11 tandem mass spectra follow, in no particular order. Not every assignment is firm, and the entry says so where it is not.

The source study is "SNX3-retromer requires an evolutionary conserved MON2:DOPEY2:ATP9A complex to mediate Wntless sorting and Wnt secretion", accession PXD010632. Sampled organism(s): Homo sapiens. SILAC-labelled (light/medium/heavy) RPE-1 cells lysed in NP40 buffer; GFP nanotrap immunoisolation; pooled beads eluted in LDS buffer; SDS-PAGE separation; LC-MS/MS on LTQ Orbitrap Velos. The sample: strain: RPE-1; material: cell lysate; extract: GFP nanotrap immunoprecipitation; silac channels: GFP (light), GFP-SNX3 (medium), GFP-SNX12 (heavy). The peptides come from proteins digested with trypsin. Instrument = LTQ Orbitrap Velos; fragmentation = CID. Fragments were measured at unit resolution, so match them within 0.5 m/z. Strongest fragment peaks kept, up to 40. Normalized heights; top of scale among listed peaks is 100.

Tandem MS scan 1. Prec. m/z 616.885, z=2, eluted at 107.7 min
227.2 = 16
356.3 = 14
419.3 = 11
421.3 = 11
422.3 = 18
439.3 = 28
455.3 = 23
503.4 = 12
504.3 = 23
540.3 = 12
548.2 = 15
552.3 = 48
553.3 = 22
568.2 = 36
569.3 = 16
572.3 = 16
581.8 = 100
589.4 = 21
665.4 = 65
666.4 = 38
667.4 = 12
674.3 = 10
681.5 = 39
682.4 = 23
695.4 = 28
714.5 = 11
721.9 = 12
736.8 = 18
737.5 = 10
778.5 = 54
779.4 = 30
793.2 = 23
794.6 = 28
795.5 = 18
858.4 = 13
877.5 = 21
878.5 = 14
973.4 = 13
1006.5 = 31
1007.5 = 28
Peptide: LLEVIILQC(cam)K(+4) - very high
PTMs: carbamidomethylation on C9 and a SILAC label on K10
Molecular formula: C56H97[2H]4N13O15S
Monoisotopic mass: 1231.7512 Da
Peak assignments: 665.4 [y5], 778.5 [y6], 552.3 [y4], 681.5 [b6], 568.2 [b5], 1006.5 [y8], 779.4 [y6 13C], 794.6 [b7], 439.3 [y3 or y7 2+], 455.3 [b4], 553.3 [y4 13C], 877.5 [y7], 422.3 [y3-NH3], 795.5 [b7 13C], 569.3 [b5 13C], 227.2 [b2], 356.3 [b3], 878.5 [y7 13C], 540.3 [a5], 421.3 [y3-H2O]

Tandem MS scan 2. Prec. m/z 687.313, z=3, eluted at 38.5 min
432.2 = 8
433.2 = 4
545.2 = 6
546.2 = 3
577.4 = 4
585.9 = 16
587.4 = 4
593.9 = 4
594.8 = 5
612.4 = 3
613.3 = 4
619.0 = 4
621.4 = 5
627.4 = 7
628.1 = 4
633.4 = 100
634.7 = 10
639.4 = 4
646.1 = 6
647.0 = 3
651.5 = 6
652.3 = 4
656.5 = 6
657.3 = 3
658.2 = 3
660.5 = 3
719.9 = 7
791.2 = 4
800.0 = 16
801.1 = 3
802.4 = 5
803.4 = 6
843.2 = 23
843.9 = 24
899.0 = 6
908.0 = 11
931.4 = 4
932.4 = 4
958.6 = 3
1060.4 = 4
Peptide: GSTESC(cam)NTTTEDEDLK(+8)VR(+10) - high
PTMs: carbamidomethylation on C6, a heavy SILAC label on K16 and a heavy SILAC label on R18
Molecular formula: C67[13C]12H132N18[15N]6O37S
Monoisotopic mass: 2058.9131 Da
Peak assignments: 633.4 [b12-H2O 2+], 843.2 [y14 2+], 800.0 [y13 2+], 908.0 [y15 2+], 719.9 [y12 2+], 958.6 [y16 2+], 612.4 [y10 2+]

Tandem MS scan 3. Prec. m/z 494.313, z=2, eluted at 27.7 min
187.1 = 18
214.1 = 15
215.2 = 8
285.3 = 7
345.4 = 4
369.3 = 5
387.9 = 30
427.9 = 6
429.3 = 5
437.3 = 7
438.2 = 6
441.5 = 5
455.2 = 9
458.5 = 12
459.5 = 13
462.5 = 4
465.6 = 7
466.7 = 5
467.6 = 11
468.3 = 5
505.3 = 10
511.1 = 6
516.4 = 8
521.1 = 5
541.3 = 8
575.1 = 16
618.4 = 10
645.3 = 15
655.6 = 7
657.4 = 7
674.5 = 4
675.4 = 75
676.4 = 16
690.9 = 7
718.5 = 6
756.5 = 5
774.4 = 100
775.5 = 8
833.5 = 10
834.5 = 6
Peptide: GGVVGIK(+8)VDK(+8) - very high
PTMs: a heavy SILAC label on K7 and a heavy SILAC label on K10
Molecular formula: C31[13C]12H78N8[15N]4O13
Monoisotopic mass: 986.6095 Da
Peak assignments: 774.4 [y7], 675.4 [y6], 387.9 [y7 2+], 676.4 [y6 13C], 214.1 [b3], 618.4 [y5], 833.5 [b9], 505.3 [y4], 455.2 [a6], 775.5 [y7 13C], 657.4 [y6-H2O], 437.3 [y8 2+], 834.5 [b9 13C], 718.5 [b8], 369.3 [y3], 756.5 [y7-H2O]

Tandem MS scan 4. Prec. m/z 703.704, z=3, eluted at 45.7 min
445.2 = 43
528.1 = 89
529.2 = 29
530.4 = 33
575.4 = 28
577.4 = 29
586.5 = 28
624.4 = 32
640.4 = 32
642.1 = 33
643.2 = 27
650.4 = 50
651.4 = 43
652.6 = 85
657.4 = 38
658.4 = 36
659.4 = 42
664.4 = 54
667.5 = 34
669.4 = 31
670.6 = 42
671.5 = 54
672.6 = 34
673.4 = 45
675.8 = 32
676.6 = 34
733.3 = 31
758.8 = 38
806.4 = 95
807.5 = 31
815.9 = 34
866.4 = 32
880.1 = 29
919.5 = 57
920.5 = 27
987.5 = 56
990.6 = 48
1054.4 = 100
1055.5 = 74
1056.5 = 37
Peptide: K(+8)LETNPDIK(+8)PSNVEPM(ox)EK(+8) - high
PTMs: a heavy SILAC label on K1, a heavy SILAC label on K9, oxidation on M16 and a heavy SILAC label on K18
Molecular formula: C71[13C]18H149N17[15N]6O32S
Monoisotopic mass: 2108.0886 Da
Peak assignments: 1054.4 [y9], 806.4 [b7], 652.6 [y11 2+ or b17 3+], 919.5 [b8], 987.5 [y17 2+], 758.8 [y13 2+], 657.4 [y5], 866.4 [y15 2+], 807.5 [b7 13C], 920.5 [b8 13C]

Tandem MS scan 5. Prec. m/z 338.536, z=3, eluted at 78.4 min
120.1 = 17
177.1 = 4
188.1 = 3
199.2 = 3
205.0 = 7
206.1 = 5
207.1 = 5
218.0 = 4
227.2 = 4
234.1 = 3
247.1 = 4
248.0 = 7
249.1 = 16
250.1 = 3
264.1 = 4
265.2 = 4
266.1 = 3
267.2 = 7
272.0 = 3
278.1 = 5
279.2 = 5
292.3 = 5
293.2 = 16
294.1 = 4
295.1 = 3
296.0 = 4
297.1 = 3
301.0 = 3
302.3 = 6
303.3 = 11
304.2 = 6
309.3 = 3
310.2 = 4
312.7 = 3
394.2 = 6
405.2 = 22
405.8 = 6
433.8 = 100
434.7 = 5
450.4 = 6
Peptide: unidentified

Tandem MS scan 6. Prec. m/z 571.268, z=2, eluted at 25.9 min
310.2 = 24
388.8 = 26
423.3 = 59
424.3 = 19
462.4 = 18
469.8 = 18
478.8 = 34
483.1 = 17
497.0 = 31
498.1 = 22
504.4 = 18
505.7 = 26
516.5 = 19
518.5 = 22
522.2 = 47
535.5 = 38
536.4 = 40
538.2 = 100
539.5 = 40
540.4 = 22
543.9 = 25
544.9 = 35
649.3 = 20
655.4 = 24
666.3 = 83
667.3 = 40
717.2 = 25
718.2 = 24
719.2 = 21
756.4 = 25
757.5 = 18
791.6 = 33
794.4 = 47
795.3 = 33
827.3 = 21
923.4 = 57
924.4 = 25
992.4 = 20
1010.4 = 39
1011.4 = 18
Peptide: MSEQQDLER(+6) - very high
PTMs: a heavy SILAC label on R9
Molecular formula: C38[13C]6H74N14O19S
Monoisotopic mass: 1140.5177 Da
Peak assignments: 538.2 [y4], 666.3 [y5], 423.3 [y3], 923.4 [y7], 794.4 [y6], 667.3 [y5 13C], 1010.4 [y8], 505.7 [y8 2+], 388.8 [y6-H2O 2+], 924.4 [y7 13C], 310.2 [y2], 719.2 [b6], 649.3 [y5-NH3], 992.4 [y8-H2O], 424.3 [y3 13C], 462.4 [y7 2+], 1011.4 [y8 13C]

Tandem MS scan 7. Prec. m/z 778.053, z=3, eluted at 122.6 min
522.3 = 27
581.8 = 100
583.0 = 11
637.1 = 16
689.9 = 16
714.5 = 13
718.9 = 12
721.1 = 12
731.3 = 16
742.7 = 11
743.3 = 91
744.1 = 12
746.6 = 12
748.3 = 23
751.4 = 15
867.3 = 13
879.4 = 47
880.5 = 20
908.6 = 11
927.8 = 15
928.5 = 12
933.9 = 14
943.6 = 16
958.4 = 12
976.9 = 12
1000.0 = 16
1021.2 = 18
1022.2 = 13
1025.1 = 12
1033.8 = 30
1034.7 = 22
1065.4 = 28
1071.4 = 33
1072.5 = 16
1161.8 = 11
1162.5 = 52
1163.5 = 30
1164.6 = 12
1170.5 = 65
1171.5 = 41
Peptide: YQWHVEDLVPWIEDC(cam)K(+8)AK(+8) - very high
PTMs: carbamidomethylation on C15, a heavy SILAC label on K16 and a heavy SILAC label on K18
Molecular formula: C95[13C]12H154N22[15N]4O30S
Monoisotopic mass: 2331.1329 Da
Peak assignments: 581.8 [y9 2+], 1170.5 [b9], 1162.5 [y9], 879.4 [y7], 1171.5 [b9 13C], 1071.4 [b8], 1163.5 [y9 13C], 1065.4 [y8], 522.3 [y4], 880.5 [y7 13C], 1021.2 [y16 2+], 1072.5 [b8 13C], 927.8 [y15 2+], 958.4 [b7], 976.9 [b15-H2O 2+]

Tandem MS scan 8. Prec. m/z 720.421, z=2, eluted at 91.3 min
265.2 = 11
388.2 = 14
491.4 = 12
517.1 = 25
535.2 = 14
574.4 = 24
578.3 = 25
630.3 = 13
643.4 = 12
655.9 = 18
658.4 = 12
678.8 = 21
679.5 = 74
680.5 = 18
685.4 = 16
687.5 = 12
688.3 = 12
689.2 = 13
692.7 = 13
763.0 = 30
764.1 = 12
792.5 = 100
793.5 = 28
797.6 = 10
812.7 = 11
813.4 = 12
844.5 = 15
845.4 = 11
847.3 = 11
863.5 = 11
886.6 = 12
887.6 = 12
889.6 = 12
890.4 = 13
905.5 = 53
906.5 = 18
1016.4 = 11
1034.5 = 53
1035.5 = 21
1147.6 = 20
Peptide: EYIEIITSSIK(+8)K(+8) - very high
PTMs: a heavy SILAC label on K11 and a heavy SILAC label on K12
Molecular formula: C53[13C]12H110N10[15N]4O21
Monoisotopic mass: 1438.8254 Da
Peak assignments: 792.5 [y7], 679.5 [y6], 905.5 [y8], 1034.5 [y9], 793.5 [y7 13C], 517.1 [b4-H2O], 578.3 [y5], 574.4 [y10 2+], 1035.5 [y9 13C], 1147.6 [y10], 655.9 [y11 2+], 680.5 [y6 13C], 906.5 [y8 13C], 844.5 [b7-H2O], 535.2 [b4], 388.2 [b3-H2O], 630.3 [b5-H2O], 643.4 [b11 2+], 491.4 [y4], 265.2 [a2]

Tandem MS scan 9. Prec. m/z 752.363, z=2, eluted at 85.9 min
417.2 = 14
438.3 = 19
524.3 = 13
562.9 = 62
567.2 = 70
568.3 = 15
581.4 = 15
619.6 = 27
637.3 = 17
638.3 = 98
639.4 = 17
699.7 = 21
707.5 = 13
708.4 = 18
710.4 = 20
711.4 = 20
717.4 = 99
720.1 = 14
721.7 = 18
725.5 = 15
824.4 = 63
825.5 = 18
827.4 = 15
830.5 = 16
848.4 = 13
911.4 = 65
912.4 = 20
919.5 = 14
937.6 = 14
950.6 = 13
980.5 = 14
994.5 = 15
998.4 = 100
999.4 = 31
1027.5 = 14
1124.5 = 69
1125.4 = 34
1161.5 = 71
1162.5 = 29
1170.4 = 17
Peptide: AASIYSSWAEEQR(+6) - very high
PTMs: a heavy SILAC label on R13
Molecular formula: C59[13C]6H96N18O23
Monoisotopic mass: 1502.7097 Da
Peak assignments: 998.4 [y8], 638.3 [y5], 1161.5 [y9], 567.2 [y4], 911.4 [y7], 824.4 [y6], 999.4 [y8 13C], 1162.5 [y9 13C], 912.4 [y7 13C], 438.3 [y3], 825.5 [y6 13C], 639.4 [y5 13C], 581.4 [y9 2+], 568.3 [y4 13C], 919.5 [b9-H2O], 980.5 [y8-H2O], 848.4 [b8-H2O]

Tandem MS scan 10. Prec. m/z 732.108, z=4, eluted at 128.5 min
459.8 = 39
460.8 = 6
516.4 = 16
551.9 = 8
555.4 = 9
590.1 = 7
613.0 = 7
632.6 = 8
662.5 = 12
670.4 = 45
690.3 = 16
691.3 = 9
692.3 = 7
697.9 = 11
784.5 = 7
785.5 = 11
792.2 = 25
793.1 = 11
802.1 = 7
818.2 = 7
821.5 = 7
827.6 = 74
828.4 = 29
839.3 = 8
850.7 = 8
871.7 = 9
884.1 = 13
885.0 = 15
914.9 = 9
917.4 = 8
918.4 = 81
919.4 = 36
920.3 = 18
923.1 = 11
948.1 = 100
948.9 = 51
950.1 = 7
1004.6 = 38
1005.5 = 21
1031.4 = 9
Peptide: DQHDTFFLR(+10)DPAEALQLPMDYVQR(+10) - high
PTMs: a heavy SILAC label on R9 and a heavy SILAC label on R24
Molecular formula: C117[13C]12H193N27[15N]8O40S
Monoisotopic mass: 2924.4030 Da
Peak assignments: 948.1 [b16 2+], 918.4 [y7], 827.6 [b14 2+], 459.8 [y7 2+], 1004.6 [b17 2+], 919.4 [y7 13C], 792.2 [b13 2+], 516.4 [y8 2+], 690.3 [y5], 884.1 [b15 2+], 1031.4 [y8], 691.3 [y5 13C], 632.6 [b16 3+], 818.2 [b14-H2O 2+], 784.5 [b20 3+]

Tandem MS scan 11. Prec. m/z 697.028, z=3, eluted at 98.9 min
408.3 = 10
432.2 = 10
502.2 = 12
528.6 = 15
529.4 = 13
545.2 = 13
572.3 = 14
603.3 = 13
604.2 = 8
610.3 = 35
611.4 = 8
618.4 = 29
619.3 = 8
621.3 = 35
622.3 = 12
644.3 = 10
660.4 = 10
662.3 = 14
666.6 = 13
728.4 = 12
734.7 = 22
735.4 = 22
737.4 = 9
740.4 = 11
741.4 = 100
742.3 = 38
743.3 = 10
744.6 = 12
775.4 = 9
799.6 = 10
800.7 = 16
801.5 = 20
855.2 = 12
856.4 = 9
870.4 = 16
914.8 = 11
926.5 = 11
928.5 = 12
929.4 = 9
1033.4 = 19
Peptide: ER(+10)PDLPPIQYEPVLC(cam)SR(+10) - very high
PTMs: a heavy SILAC label on R2, carbamidomethylation on C15 and a heavy SILAC label on R17
Molecular formula: C79[13C]12H145N17[15N]8O28S
Monoisotopic mass: 2088.0577 Da
Peak assignments: 741.4 [y6], 742.3 [y6 13C], 610.3 [b10 2+], 621.3 [b5], 1033.4 [y8], 870.4 [y7], 545.2 [y4], 603.3 [b5-H2O], 622.3 [b5 13C], 928.5 [b8], 432.2 [y3], 408.3 [b7 2+], 644.3 [y5]